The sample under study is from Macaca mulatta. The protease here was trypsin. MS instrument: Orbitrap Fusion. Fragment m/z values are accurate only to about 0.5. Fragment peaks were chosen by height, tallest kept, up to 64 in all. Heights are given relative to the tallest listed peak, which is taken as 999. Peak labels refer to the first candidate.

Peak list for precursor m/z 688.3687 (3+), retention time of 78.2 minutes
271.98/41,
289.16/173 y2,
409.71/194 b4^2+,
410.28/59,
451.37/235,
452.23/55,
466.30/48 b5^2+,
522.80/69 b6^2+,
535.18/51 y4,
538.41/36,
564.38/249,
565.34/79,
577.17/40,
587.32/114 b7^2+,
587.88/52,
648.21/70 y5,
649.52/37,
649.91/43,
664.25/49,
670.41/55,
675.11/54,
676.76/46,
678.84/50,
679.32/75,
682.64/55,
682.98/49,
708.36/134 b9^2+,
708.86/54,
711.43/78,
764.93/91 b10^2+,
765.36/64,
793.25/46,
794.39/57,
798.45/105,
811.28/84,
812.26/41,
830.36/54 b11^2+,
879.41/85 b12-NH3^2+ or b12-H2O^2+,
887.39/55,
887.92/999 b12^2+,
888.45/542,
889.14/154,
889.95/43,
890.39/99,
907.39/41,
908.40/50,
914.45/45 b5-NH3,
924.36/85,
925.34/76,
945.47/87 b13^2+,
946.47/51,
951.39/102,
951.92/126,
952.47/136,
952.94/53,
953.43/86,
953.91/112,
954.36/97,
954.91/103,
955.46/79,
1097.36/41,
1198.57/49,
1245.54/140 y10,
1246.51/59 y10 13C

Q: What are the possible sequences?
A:
#1 [TMTpro]-IREDILENQLMDNR 0.99

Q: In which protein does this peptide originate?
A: Glutathione S-transferase (GSTM5, F6WWX7), residues 95 to 108; the same sequence is also encoded elsewhere (other genes: 2).

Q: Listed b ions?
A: b4, b5, b6, b7, b9, b10, b11, b12 and b13.

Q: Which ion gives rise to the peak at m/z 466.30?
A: The ion at m/z 466.30 is b5^2+, corresponding to the first 5 residues (IREDI), charge 2+.

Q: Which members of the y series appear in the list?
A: y2, y4, y5 and y10.